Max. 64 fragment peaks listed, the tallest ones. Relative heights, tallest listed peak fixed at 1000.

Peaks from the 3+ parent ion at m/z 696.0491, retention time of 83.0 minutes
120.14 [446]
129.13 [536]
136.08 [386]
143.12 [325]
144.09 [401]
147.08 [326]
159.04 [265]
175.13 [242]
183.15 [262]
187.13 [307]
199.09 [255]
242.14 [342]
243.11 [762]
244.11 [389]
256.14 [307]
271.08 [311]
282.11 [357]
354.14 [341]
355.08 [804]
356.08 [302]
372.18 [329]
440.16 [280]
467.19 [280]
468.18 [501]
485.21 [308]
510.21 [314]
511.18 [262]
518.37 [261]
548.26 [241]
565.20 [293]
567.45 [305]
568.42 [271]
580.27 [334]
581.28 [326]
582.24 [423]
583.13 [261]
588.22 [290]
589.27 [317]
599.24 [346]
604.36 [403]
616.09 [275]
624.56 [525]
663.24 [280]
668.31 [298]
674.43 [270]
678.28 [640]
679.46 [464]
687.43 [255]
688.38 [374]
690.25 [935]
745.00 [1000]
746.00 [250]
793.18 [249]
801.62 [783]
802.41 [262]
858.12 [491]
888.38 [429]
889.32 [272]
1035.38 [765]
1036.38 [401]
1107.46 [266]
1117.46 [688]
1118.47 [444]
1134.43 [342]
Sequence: QDQLILQLVFGSRPQESK
Match confidence: 99%
Competing matches: nothing close
Modified residues: none; Elemental formula: C92H152N26O29; Theoretical neutral mass: 2085.1219 Da; Intensity explained: 36%; Cleavages seen: 10 of 17; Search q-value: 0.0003; Source protein: protein-glutamine gamma-glutamyltransferase (A0A913YW52); Protein positions: 90-107; Organism: Exaiptasia diaphana; Precursor neutral mass: 2085.125 Da
Annotation: 147.08 -> y1, 588.22 -> y5, 888.38 -> y8, 1035.38 -> y9, 518.37 -> y9(2+), 1134.43 -> y10, 624.56 -> y11(2+), 688.38 -> y12(2+), 745.00 -> y13(2+), 801.62 -> y14(2+), 858.12 -> y15(2+), 372.18 -> b3, 485.21 -> b4, 129.13 -> y1-H2O, 467.19 -> b4-H2O, 690.25 -> prec-H2O(3+), 120.14 -> Imm-F, 889.32 -> y8 M+1, 1036.38 -> y9 M+1

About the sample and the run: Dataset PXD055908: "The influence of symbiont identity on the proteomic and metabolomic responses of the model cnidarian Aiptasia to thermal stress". Material from Exaiptasia diaphana was analysed. The sample: material: host tissue fraction (symbionts removed). Protein cleavage by trypsin. Fragment spectra were generated by HCD and measured on Orbitrap Fusion Lumos. The fragment scans are low resolution (about ±0.5 m/z).